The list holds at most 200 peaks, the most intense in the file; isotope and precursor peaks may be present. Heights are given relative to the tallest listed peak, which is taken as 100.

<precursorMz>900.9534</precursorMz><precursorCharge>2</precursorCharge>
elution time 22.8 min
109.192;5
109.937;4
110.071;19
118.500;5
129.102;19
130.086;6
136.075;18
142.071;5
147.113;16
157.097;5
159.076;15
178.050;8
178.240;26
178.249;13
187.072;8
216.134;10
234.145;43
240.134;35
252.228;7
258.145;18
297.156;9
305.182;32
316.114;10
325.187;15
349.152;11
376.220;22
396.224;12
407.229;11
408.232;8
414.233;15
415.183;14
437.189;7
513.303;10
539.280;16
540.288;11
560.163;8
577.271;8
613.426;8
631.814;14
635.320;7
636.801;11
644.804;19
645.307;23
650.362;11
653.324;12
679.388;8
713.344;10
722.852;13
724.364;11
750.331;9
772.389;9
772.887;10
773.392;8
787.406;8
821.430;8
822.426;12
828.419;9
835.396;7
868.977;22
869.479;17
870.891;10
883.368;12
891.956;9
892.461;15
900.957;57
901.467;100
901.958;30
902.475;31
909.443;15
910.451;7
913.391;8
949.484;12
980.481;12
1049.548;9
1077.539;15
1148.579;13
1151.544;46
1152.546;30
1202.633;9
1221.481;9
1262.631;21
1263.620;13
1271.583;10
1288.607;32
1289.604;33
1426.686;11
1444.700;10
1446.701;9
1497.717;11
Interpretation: ASVVGVHGNAGQANYAASK
Est. probability: 0.99
Alternative assignments: none close
Elemental formula: C76H121N25O26
Calculated monoisotopic mass: 1799.8915 Da
Mass error: +0.4 ppm
Bonds covered: 16 of 18
From protein: 3-oxoacyl-[acyl-carrier-protein] reductase (fabG, A0A2M8M3H7)
Position in protein: 142-160
Taxon: Prevotella intermedia
Observed mass: 1799.892 Da
Termini: one end was not made by the enzyme
Residues the ladder does not order: A1-S2, G8-N9
Peak assignments:
147.113 y1
234.145 y2
305.182 y3
376.220 y4
539.280 y5
653.324 y6
724.364 y7
909.443 y9
980.481 y10
1151.544 y12
1288.607 y13
644.804 y13++
1444.700 y15
722.852 y15++
772.389 y16++
159.076 b2
258.145 b3
414.233 b5
513.303 b6
650.362 b7
821.430 b9
892.461 b10
949.484 b11
1077.539 b12
1148.579 b13
1262.631 b14
631.814 b14++
713.344 b15++
129.102 y1-H2O
130.086 y1-NH3
216.134 y2-H2O
635.320 y6-H2O
835.396 y8-NH3
1271.583 y13-NH3
1426.686 y15-H2O
240.134 b3-H2O
396.224 b5-H2O
1049.548 a12
891.956 precursor-H2O++
900.957 precursor++
157.097 internal VG
349.152 internal ANY
110.071 immonium H
136.075 immonium Y
645.307 y13++ 13C
772.887 y16++ 13C
773.392 y16++ 13C2
910.451 y9 13C
1152.546 y12 13C
1289.604 y13 13C

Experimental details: The biological material was derived from Prevotella intermedia ATCC 25611 = DSM 20706. Conditions of this sample: strain: ATCC 25611. Digested with trypsin. Instrument: Orbitrap Fusion Lumos; fragmentation: HCD.